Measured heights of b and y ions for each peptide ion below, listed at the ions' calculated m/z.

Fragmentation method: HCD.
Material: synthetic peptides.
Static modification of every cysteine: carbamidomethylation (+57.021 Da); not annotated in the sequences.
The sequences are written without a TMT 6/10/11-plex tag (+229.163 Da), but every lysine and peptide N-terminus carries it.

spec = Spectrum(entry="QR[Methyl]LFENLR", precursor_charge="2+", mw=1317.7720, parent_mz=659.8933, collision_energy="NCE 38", peakList=[(175.119, 1.00, "y1"), (288.203, 0.13, "y2"), (358.229, 0.28, "b1"), (402.246, 0.38, "y3"), (459.274, 0.12, "b5 2+"), (481.283, 0.27, "y7 2+"), (516.295, 0.39, "b6 2+"), (528.346, 0.06, "b2"), (531.289, 0.05, "y4"), (572.837, 0.25, "b7 2+"), (678.357, 0.07, "y5"), (791.441, 0.33, "y6"), (917.541, 0.19, "b5"), (1031.583, 0.21, "b6"), (1144.668, 0.27, "b7")])

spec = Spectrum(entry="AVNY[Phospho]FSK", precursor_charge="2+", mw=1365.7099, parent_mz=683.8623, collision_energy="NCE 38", peakList=[(301.207, 1.00, "b1"), (376.276, 0.52, "y1"), (400.276, 0.61, "b2"), (463.308, 0.36, "y2"), (514.319, 0.37, "b3"), (610.376, 0.34, "y3"), (757.348, 0.25, "b4"), (853.406, 0.13, "y4"), (904.417, 0.14, "b5"), (967.449, 0.32, "y5"), (991.449, 0.08, "b6"), (1066.517, 0.24, "y6")])

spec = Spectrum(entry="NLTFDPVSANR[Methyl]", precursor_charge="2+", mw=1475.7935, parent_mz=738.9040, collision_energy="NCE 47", peakList=[(189.135, 0.52, "y1"), (303.178, 0.05, "y2"), (329.188, 0.02, "y6 2+"), (344.213, 1.00, "b1"), (374.215, 0.05, "y3"), (457.297, 0.32, "b2"), (461.247, 0.05, "y4"), (558.345, 0.27, "b3"), (560.315, 0.02, "y5"), (657.368, 0.62, "y6"), (705.413, 0.06, "b4"), (820.440, 0.38, "b5")])

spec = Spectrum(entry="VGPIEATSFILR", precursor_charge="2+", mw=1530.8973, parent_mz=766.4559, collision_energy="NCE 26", peakList=[(175.119, 0.40, "y1"), (288.203, 0.04, "y2"), (329.239, 1.00, "b1"), (386.260, 0.40, "b2"), (401.287, 0.02, "y3"), (483.313, 0.02, "b3"), (548.355, 0.03, "y4"), (573.830, 0.02, "y10 2+"), (596.397, 0.07, "b4"), (602.340, 0.03, "y11 2+"), (635.388, 0.03, "y5"), (725.440, 0.27, "b5"), (736.435, 0.05, "y6"), (796.477, 0.06, "b6"), (807.472, 0.28, "y7"), (897.524, 0.05, "b7"), (936.515, 0.10, "y8"), (984.556, 0.07, "b8"), (1049.599, 0.03, "y9"), (1131.625, 0.11, "b9"), (1146.652, 0.26, "y10"), (1203.673, 0.77, "y11"), (1244.709, 0.13, "b10"), (1357.793, 0.20, "b11")])

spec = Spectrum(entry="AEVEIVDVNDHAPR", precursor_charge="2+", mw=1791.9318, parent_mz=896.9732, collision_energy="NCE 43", peakList=[(175.119, 0.16, "y1"), (272.172, 0.29, "y2"), (301.207, 0.28, "b1"), (343.209, 0.12, "y3"), (430.250, 0.55, "b2"), (480.268, 1.00, "y4"), (529.318, 0.23, "b3"), (658.361, 0.60, "b4"), (771.445, 0.19, "b5"), (808.406, 0.24, "y7"), (870.513, 0.07, "b6"), (985.540, 0.31, "b7"), (1084.609, 0.04, "b8"), (1135.585, 0.06, "y10"), (1313.679, 0.09, "b10")])